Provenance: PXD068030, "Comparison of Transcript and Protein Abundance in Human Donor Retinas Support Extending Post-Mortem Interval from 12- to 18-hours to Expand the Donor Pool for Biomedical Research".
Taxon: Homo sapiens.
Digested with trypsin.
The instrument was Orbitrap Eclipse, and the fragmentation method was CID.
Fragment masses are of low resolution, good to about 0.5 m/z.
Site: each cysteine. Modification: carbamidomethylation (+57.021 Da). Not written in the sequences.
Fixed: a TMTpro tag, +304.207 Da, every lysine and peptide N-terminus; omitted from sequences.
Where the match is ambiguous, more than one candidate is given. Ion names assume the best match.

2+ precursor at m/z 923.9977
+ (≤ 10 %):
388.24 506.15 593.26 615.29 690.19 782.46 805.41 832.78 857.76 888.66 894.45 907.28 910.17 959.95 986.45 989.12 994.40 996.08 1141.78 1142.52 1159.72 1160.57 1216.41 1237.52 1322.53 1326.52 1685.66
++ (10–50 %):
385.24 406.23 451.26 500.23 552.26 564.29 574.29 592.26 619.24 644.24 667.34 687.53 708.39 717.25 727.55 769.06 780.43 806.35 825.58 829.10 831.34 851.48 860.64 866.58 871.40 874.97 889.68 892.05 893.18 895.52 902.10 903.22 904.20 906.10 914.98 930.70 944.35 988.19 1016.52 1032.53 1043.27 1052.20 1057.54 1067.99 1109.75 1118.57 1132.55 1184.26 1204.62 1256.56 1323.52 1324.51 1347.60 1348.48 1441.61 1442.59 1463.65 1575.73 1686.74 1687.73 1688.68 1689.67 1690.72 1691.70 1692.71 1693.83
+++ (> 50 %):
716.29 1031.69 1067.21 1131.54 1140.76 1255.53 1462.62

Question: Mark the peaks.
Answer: 385.24 = y3 | 406.23 = b1 | 500.23 = y4 | 564.29 = a2 | 574.29 = b2-H2O | 592.26 = b2 | 593.26 = b2 iso1 | 615.29 = y5 | 716.29 = y6 | 717.25 = y6 iso1 | 831.34 = y7 | 914.98 = precursor-H2O²⁺ | 944.35 = y8 | 1016.52 = b6 | 1057.54 = y9 | 1131.54 = b7 | 1132.55 = b7 iso1 | 1204.62 = a8 | 1237.52 = y11-H2O | 1255.53 = y11 | 1256.56 = y11 iso1 | 1347.60 = b9 | 1348.48 = b9 iso1 | 1441.61 = y12 | 1442.59 = y12 iso1 | 1462.62 = b10 | 1463.65 = b10 iso1 | 1575.73 = b11

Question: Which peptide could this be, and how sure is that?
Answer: TWPTIIDTDDLPR, probability 0.99